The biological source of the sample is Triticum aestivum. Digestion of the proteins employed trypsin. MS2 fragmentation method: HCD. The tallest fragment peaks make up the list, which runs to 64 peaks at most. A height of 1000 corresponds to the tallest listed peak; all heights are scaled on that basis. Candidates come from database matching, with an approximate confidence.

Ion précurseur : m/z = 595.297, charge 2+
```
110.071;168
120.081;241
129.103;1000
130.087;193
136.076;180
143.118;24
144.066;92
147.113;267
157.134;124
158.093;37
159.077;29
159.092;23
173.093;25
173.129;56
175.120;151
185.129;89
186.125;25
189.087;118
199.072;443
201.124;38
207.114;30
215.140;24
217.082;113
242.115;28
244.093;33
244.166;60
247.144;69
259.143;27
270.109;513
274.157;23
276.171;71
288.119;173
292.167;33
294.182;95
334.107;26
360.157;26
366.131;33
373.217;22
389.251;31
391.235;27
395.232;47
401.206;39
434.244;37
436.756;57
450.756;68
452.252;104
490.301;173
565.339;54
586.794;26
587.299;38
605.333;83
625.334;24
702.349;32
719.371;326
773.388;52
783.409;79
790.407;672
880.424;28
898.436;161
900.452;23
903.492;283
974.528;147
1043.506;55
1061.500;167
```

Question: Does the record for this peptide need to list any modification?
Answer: No modifications to list.

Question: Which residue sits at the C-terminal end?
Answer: K (lysine).

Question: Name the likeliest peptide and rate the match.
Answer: KYDSMLGTFK (prob. 99%)

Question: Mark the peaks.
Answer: 120.081 -> imm(F), 129.103 -> y1-18, 130.087 -> y1-17, 136.076 -> imm(Y), 147.113 -> y1, 274.157 -> b2-18, 276.171 -> y2-18, 292.167 -> b2, 294.182 -> y2, 334.107 -> int(DSM), 366.131 -> int(YDS), 395.232 -> y3, 434.244 -> y4-18, 452.252 -> y4, 565.339 -> y5, 586.794 -> precursor-17^2, 587.299 -> precursor-17^2 M+1, 783.409 -> y7, 880.424 -> y8-18, 898.436 -> y8, 1061.500 -> y9